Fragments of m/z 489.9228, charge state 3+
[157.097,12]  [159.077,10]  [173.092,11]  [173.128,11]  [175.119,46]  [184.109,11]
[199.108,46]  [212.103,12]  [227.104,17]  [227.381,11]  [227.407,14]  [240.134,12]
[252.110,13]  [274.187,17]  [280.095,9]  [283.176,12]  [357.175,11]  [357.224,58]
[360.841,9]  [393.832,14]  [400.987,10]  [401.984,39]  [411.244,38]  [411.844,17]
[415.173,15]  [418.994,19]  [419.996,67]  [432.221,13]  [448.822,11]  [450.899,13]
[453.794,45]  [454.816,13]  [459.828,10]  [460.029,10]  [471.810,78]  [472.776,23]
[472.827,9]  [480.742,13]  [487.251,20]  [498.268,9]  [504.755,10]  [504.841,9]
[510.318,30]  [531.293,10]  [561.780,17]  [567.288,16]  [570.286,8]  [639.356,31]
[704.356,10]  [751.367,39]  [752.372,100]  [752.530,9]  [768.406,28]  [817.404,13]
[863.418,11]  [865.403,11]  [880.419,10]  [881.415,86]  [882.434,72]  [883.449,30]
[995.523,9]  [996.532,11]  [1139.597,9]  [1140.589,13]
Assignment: VGTAGSLNEEVHVR, confident, 99%
Mods: none | Elemental formula: C61H102N20O22 | Monoisotopic mass: 1466.7478 Da | Error: -0.8 ppm | Bond coverage: 10 of 13 | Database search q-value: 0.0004 | Protein match: Purine nucleoside phosphorylase DeoD-type (deoD, Q04L76) | Position in protein: 88-101 | Organism: Streptococcus pneumoniae
What each peak is: b2 at 157.097 | y1 at 175.119 | b3-H2O at 240.134 | y2 at 274.187 | int(LNE) at 357.175 | y3 at 411.244 | y8++ at 498.268 | y4 at 510.318 | y10-NH3++ at 561.780 | y10++ at 570.286 | y5 at 639.356 | y6-NH3 at 751.367 | y6 at 768.406 | y7-NH3 at 865.403 | y7 at 882.434 | y8 at 995.523 | y10 at 1139.597

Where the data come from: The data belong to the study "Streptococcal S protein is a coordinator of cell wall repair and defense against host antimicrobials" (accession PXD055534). The biological source of the sample is Streptococcus pneumoniae D39. The proteins underwent trypsin digestion. Spectra were acquired on Orbitrap Exploris 480.